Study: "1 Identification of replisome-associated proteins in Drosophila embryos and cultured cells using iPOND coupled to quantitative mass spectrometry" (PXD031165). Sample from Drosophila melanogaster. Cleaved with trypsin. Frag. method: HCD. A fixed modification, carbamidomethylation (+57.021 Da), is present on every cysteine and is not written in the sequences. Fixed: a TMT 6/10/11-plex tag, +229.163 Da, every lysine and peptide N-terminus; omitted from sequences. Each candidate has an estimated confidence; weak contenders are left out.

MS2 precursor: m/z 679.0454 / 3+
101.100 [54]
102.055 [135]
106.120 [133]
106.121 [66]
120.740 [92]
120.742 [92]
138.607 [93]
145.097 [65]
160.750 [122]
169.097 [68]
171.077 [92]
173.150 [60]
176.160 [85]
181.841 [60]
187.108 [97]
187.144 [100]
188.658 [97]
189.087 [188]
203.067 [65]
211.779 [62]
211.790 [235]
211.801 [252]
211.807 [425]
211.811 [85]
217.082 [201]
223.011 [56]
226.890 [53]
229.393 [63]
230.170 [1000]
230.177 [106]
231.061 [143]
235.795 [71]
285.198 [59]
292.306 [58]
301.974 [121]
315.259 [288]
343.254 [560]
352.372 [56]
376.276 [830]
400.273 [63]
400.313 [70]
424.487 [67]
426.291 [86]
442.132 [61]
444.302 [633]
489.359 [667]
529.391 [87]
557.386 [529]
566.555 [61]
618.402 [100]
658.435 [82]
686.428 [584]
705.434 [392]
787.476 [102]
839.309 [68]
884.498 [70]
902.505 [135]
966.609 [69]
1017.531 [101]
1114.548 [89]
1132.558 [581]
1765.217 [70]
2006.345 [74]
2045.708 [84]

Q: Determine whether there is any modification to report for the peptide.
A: No reportable modification.

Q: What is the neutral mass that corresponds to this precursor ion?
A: Neutral mass = 3 × (m/z − 1.00728) = 2034.114 Da.

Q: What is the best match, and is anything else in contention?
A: {"ITLETDDDVVSEIK": "very high, 99%"}

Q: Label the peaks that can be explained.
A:
- 102.055: immonium E
- 169.097: internal VS-H2O
- 187.108: internal VS
- 189.087: internal TD-CO
- 203.067: internal DD-CO
- 217.082: internal TD
- 230.170: intact tag
- 231.061: internal DD
- 315.259: a1
- 343.254: b1
- 376.276: y1
- 426.291: b2-H2O
- 444.302: b2
- 489.359: y2
- 529.391: a3
- 557.386: b3
- 618.402: y3
- 658.435: a4
- 686.428: b4
- 705.434: y4
- 787.476: b5
- 884.498: b6-H2O
- 902.505: b6
- 1017.531: b7
- 1114.548: b8-H2O
- 1132.558: b8

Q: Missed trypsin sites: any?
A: None.

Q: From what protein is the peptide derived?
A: Splicing factor 3B subunit 3 (Sf3b3, Q9W0M7), residues 313 to 326.